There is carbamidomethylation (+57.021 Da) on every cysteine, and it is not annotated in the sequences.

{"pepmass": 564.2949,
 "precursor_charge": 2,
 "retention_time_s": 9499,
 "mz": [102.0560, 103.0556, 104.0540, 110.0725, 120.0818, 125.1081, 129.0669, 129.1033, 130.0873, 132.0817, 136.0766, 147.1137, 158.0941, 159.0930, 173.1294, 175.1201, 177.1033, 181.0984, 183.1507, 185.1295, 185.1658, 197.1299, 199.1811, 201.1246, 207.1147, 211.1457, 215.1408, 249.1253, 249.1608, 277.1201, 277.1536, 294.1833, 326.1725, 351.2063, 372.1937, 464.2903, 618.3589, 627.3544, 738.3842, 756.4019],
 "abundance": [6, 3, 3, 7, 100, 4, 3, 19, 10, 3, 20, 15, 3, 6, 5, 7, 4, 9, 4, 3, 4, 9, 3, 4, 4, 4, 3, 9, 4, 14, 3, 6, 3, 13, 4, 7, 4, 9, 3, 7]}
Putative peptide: (pyro)-QIFEYIGFK
How sure: 99%
PTMs: cyclisation to pyroglutamate on the N-terminus
Formula: C57H78N10O14
Monoisotopic mass: 1126.5699 Da
Mass error: +4.7 ppm
From protein: Aspartate aminotransferase (AAT21, Q59N40)
Location: 139-147
Taxon: Candida albicans
Marked peaks:
  102.06 imm. E
  120.08 imm. F
  129.10 y1-H2O
  130.09 y1-NH3
  136.08 imm. Y
  147.11 y1
  197.13 a2
  207.11 b2-H2O
  249.13 FE-CO internal
  277.12 FE internal
  277.15 y2-NH3
  294.18 y2
  351.21 y3
  372.19 b3
  464.29 y4
  627.35 y5
  738.38 y6-H2O
  756.40 y6

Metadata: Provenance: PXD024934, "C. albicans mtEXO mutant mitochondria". Source organism: Candida albicans. Isolated mitochondria; filter-aided sample preparation with trypsin digestion on 30 kDa spin filters; LC-MS/MS on an LTQ Orbitrap Elite. Conditions of this sample: material: isolated mitochondria; extract: FASP trypsin digest. Cleavage enzyme: trypsin. Mass spectrometer LTQ Orbitrap Elite, fragmentation HCD.